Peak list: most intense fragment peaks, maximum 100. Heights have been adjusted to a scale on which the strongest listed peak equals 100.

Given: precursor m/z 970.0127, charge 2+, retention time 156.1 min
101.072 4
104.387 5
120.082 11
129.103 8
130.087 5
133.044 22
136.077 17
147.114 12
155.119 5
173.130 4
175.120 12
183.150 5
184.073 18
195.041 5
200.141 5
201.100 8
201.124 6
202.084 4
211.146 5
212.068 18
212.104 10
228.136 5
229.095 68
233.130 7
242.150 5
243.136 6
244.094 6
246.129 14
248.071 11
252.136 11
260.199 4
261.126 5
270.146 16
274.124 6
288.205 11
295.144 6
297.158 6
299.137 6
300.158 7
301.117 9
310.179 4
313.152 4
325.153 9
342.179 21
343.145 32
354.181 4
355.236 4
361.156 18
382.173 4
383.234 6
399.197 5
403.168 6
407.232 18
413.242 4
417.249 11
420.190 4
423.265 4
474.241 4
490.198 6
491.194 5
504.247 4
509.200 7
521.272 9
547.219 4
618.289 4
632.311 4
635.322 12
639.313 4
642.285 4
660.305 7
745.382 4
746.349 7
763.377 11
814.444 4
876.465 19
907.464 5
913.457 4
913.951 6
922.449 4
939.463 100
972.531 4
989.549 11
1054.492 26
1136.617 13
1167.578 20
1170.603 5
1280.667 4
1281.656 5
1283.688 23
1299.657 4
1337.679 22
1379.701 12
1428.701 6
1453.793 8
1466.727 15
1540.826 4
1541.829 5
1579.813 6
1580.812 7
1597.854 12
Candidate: NNLGSGIFFILQNNPYK (almost certain)
Modifications: none; Chemical formula: C90H135N23O25; Explained intensity: 39%; Protein match: Medium-chain fatty acid-CoA ligase (FAA21, A0A1D8PJI7); Location: 109-125; Organism: Candida albicans; Order not shown by the fragments: G6-I7
Peak annotations: 101.07 -> Q immonium, 120.08 -> F immonium, 129.10 -> y1-H2O, 130.09 -> y1-NH3, 136.08 -> Y immonium, 147.11 -> y1, 184.07 -> internal-GSG-H2O, 201.10 -> a2, 202.08 -> internal-GSG, 212.07 -> b2-NH3, 229.10 -> b2, 310.18 -> y2, 325.15 -> b3-NH3, 342.18 -> b3, 355.24 -> internal-ILQ, 382.17 -> b4-NH3, 399.20 -> b4, 407.23 -> y3, 504.25 -> y4-NH3, 521.27 -> y4, 618.29 -> y5-NH3, 635.32 -> y5, 639.31 -> b7-NH3, 746.35 -> y6-NH3, 763.38 -> y6, 876.47 -> y7, 989.55 -> y8, 1136.62 -> y9, 1283.69 -> y10, 1453.79 -> y12, 1540.83 -> y13, 1541.83 -> y13 13C, 1580.81 -> y14-NH3, 1597.85 -> y14
Likely co-fragmented peptide: IPNSVEELQDYLDYLK/2 at m/z 969.99, with 211.15 -> b2, 260.20 -> y2, 423.27 -> y3, 814.44 -> y6, 1299.66 -> y10, 1428.70 -> y11

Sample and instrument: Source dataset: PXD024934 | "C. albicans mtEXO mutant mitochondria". Biological source: Candida albicans. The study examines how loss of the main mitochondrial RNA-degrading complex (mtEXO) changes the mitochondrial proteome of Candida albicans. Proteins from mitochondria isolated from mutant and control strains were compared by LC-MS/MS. Recorded for this sample: material: isolated mitochondria; extract: FASP trypsin digest. The enzyme used for digestion was trypsin. Mass spectrometer: LTQ Orbitrap Elite. Fragmentation method: HCD.